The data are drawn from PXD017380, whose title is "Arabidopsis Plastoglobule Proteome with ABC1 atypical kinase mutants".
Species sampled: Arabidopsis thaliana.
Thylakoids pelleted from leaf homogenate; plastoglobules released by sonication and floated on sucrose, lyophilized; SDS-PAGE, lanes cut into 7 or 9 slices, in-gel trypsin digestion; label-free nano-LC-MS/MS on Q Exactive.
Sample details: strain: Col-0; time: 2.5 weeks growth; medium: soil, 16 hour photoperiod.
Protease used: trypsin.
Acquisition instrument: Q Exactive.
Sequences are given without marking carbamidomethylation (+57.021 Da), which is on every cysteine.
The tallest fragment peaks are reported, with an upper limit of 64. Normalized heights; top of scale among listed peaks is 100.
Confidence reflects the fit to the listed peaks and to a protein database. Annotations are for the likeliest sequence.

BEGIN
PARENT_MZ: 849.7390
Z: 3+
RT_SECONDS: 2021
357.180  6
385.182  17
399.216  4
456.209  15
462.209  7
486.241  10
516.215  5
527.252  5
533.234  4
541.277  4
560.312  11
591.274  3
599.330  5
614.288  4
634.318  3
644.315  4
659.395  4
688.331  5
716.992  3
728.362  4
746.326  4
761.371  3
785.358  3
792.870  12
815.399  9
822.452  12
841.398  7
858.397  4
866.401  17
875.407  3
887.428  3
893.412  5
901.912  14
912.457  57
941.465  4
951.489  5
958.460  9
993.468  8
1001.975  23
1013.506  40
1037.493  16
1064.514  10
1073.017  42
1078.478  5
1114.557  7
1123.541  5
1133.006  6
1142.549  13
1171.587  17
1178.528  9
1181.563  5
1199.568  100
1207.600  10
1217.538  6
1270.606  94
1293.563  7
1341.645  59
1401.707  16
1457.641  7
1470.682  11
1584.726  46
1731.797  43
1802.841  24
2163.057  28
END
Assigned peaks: {"399.22": "y3 +HSR", "486.24": "y4 +S", "599.33": "y5 +L", "728.36": "y6 +E", "815.40": "y7 +S", "912.46": "y8 +P", "1013.51": "y9 +T", "1142.55": "y10 +E", "1199.57": "y11 +G", "1270.61": "y12 +A", "1341.65": "y13 +A", "1470.68": "y14 +E", "1584.73": "y15 +N", "792.87": "y15++", "1731.80": "y16 +F", "866.40": "y16++", "1802.84": "y17 +A", "901.91": "y17++", "958.46": "y18++ +I", "1001.98": "y19++ +S", "1037.49": "y20++ +A", "1073.02": "y21++ +A", "1181.56": "y11-H2O", "591.27": "y11-H2O++", "893.41": "y17-NH3++", "993.47": "y19-NH3++", "1064.51": "y21-NH3++", "456.21": "b5-H2O", "527.25": "b6-H2O", "614.29": "b7-H2O", "1178.53": "b24-NH3++"}
Likeliest peptide: ESSVAASIAFNEAAGETPSELSHSR - secure, 99%
PTMs: none
Calculated mass: 2546.1885 Da
Error: +2.6 ppm
Intensity explained: 75%
Bond coverage: 19 of 24
Observed mass: 2546.195 Da
Order not fixed by the main ion series: E1-V4, H23-R25